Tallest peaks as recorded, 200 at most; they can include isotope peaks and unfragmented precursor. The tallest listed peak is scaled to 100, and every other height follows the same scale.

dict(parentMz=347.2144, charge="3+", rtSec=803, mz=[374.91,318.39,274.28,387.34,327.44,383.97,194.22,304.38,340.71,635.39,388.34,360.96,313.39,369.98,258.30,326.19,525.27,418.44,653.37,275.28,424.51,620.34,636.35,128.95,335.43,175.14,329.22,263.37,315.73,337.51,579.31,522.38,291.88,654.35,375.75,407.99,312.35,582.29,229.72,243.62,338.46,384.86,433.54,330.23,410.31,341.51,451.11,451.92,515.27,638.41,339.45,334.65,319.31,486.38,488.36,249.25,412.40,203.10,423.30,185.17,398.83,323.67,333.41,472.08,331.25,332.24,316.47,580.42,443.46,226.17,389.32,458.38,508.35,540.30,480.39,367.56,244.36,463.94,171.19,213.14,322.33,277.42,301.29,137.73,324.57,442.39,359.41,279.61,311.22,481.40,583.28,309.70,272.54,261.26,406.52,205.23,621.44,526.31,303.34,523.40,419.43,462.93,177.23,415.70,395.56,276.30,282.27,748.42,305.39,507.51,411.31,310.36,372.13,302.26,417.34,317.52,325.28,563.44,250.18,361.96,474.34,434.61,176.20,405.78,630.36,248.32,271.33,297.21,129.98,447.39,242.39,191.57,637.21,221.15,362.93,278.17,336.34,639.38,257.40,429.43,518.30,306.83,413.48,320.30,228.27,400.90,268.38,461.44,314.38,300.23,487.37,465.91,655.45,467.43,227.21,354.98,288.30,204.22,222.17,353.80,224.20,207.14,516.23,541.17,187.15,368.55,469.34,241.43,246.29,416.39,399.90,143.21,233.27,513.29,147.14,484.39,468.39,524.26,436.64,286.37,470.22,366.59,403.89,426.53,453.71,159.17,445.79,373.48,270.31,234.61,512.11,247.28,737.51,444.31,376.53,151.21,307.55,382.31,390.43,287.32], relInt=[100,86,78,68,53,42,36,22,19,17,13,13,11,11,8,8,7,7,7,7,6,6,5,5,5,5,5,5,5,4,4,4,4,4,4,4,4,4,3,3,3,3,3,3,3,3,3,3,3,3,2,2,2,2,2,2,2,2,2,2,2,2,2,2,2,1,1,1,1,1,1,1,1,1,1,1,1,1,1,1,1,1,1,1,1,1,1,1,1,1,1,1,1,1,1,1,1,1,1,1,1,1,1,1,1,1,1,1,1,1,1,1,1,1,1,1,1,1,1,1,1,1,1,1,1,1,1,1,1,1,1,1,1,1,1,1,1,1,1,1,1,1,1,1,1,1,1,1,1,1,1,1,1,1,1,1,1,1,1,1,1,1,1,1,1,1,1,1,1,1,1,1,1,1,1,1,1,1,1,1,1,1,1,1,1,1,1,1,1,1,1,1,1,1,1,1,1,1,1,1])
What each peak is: [(175.14, "y1"), (274.28, "y2"), (387.34, "y3"), (194.22, "y3^2+"), (515.27, "y5"), (258.30, "y5^2+"), (315.73, "y6^2+"), (407.99, "y8^2+"), (410.31, "b4"), (525.27, "b5"), (263.37, "b5^2+"), (582.29, "b6"), (291.88, "b6^2+"), (653.37, "b7"), (327.44, "b7^2+"), (383.97, "b8^2+"), (635.39, "b7-18"), (318.39, "b7-18^2+"), (374.91, "b8-18^2+"), (388.34, "y3 iso1"), (411.31, "b4 iso1"), (516.23, "y5 iso1"), (526.31, "b5 iso1"), (583.28, "b6 iso1"), (636.35, "b7-18 iso1")]
Candidates, best first:
#1 KPAIDGALVR [98%]
Modified residues: none
Formula: C46H82N14O13
Calculated monoisotopic mass: 1038.6186 Da
Intensity explained: 64%
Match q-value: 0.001
Species: Leishmania infantum
Precursor neutral mass: 1038.621 Da

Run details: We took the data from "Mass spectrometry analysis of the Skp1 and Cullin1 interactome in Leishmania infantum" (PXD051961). Species sampled: Leishmania infantum. Conditions of this sample: material: promastigote cells; genotype: 3xmyc-mCherry::CUL1 tagged; treatment: anti-myc pull-down, bait CUL1; extract: anti-myc immunoprecipitate, on-bead tryptic digest. Protease for the digest: trypsin. These are CID spectra acquired on LTQ Orbitrap Velos. The fragment scans are low resolution (about ±0.5 m/z).